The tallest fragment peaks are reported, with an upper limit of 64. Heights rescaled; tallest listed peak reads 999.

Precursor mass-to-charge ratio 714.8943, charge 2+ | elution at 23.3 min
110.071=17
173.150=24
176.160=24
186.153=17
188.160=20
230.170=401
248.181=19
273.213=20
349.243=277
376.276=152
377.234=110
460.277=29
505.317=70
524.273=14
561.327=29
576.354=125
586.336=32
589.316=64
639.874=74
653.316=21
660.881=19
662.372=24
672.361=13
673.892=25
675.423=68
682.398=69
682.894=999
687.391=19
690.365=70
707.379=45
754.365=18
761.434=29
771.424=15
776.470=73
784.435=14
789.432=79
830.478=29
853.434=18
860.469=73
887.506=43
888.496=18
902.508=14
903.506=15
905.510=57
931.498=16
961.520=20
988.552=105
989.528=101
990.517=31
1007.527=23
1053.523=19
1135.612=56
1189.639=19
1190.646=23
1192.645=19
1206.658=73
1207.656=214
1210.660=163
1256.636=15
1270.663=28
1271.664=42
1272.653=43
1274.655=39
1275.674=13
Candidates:
#1 (tmt)-FM(ox)ETVAEK(tmt), probability 0.99
Modifications: a TMT 6/10/11-plex tag on the N-terminus, oxidation on M2 and a TMT 6/10/11-plex tag on K8; Elemental formula: C58[13C]8H107N11[15N]2O19S; Matched intensity: 64%; Cleavages seen: 7 of 7; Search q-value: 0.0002; Source protein: Clusterin (CLU, P10909); Position in protein: 430-437; Protein's organism: Homo sapiens; Neutral mass: 1427.774 Da
Ions assigned: 230.170 = cleaved tag, 349.243 = a1, 376.276 = y1, 377.234 = b1, 460.277 = b2-64, 505.317 = y2, 524.273 = b2, 576.354 = y3, 589.316 = b3-64, 653.316 = b3, 675.423 = y4, 682.894 = prec-64^2, 690.365 = b4-64, 754.365 = b4, 776.470 = y5, 789.432 = b5-64, 853.434 = b5, 860.469 = b6-64, 887.506 = y6-18, 905.510 = y6, 988.552 = y7-64

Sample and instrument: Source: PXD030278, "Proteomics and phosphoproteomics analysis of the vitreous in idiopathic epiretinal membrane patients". Sample from Homo sapiens. Digest: trypsin. The peptide ions were fragmented by HCD; the mass spectrometer was Orbitrap Exploris 480.